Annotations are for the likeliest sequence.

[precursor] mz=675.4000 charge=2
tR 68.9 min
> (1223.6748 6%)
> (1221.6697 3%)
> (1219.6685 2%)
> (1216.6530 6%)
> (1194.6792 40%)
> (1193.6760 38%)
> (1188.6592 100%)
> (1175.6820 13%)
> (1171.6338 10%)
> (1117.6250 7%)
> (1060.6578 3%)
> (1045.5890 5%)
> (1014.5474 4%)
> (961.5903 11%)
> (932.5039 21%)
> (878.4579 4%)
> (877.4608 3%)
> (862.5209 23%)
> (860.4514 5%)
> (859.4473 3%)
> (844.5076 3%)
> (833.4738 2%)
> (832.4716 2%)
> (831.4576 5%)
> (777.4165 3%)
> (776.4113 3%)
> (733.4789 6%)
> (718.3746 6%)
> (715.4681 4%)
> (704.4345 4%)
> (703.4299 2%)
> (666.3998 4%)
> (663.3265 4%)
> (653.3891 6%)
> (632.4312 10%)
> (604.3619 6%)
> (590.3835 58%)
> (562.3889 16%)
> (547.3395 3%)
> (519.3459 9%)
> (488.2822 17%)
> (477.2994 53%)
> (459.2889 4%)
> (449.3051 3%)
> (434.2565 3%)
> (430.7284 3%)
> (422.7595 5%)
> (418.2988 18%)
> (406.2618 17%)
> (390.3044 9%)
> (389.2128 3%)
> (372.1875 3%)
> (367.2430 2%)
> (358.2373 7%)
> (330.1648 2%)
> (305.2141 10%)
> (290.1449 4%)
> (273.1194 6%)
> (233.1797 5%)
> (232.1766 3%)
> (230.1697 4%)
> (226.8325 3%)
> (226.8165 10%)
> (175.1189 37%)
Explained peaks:
| m/z | ion |
|---|---|
| 175.1189 | y1 +R |
| 290.1449 | y2 +D |
| 389.2128 | y3 +V |
| 488.2822 | y4 +V |
| 718.3746 | y6 +TE |
| 831.4576 | y7 +I |
| 932.5039 | y8 +T |
| 418.2988 | b1 +[+304.2071]-I |
| 519.3459 | b2 +T |
| 632.4312 | b3 +I |
| 733.4789 | b4 +T |
| 862.5209 | b5 +E |
| 961.5903 | b6 +V |
| 1060.6578 | b7 +V |
| 1175.6820 | b8 +D |
| 273.1194 | y2-NH3 |
| 372.1875 | y3-NH3 |
| 715.4681 | b4-H2O |
| 844.5076 | b5-H2O |
| 390.3044 | a1 |
| 666.3998 | parent-H2O²⁺ |
| 330.1648 | internal TEV |
| 305.2141 | intact tag |
Leading candidate: [+304.2071]-ITITEVVDR, probability 99%
Precursor mass error: -2.4 ppm; Share of listed intensity explained: 33%; Backbone bonds with an ion: 8 of 8; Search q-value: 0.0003; Protein's organism: Bdellovibrio bacteriovorus; Residues whose order the peaks leave open: none

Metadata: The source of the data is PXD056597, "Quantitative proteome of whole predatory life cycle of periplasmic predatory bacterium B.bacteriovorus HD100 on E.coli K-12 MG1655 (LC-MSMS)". The sample analysed here came from Bdellovibrio bacteriovorus HD100. Conditions of this sample: strain: HD100 and K-12 MG1655; material: cell pellet; genotype: wild type; medium: Ca/HEPES buffer. Peptides were generated by digestion with trypsin. The instrument in this experiment was Orbitrap Fusion Lumos.